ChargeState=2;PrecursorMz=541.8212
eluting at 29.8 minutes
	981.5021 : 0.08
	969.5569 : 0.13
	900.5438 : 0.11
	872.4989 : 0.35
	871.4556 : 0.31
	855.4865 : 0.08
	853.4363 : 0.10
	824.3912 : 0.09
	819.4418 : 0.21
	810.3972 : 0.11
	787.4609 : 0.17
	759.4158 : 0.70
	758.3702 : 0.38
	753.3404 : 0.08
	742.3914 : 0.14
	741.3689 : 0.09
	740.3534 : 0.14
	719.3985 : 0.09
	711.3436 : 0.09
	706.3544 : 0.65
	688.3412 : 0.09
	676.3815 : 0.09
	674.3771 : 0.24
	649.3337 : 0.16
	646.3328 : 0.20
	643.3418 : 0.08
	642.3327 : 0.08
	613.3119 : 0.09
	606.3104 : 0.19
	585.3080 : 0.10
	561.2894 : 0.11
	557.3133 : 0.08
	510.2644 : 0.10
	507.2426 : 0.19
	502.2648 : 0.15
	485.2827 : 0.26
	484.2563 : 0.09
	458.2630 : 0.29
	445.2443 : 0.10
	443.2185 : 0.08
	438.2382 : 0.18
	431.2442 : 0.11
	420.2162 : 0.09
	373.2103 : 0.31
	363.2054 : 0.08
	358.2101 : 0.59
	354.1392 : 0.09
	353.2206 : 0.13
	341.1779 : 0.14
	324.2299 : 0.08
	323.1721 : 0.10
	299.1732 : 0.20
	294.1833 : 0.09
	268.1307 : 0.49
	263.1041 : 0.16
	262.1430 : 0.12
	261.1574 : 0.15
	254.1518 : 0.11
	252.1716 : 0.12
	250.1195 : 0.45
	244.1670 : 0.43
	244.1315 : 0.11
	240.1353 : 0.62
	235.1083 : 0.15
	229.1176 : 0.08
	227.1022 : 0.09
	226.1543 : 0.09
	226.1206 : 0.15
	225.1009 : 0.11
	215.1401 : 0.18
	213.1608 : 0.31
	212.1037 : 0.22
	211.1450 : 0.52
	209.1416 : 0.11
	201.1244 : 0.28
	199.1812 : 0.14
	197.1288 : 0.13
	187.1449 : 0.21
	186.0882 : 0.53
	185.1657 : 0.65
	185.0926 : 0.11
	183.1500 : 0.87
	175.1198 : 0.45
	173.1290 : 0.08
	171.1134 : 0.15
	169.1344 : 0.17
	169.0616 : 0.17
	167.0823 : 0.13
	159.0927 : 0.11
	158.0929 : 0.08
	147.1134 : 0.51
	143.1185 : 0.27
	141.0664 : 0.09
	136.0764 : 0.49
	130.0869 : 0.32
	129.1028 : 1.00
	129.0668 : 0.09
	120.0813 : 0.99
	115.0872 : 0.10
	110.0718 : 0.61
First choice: IPILTNHFK
Confidence: 99%
Matched intensity: 31%; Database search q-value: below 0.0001; Residues whose order the peaks leave open: T5-N6
Fragment annotation: 110.0718 imm H, 120.0813 imm F, 129.1028 y1-H2O, 130.0869 y1-NH3, 147.1134 y1, 183.1500 a2, 211.1450 b2, 294.1833 y2, 324.2299 b3, 431.2442 y3, 485.2827 y8²⁺, 646.3328 y5, 676.3815 int(PILTNH), 742.3914 y6-NH3, 759.4158 y6, 855.4865 y7-NH3, 872.4989 y7, 969.5569 y8

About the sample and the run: Proteins were digested with trypsin. Fragmentation = HCD.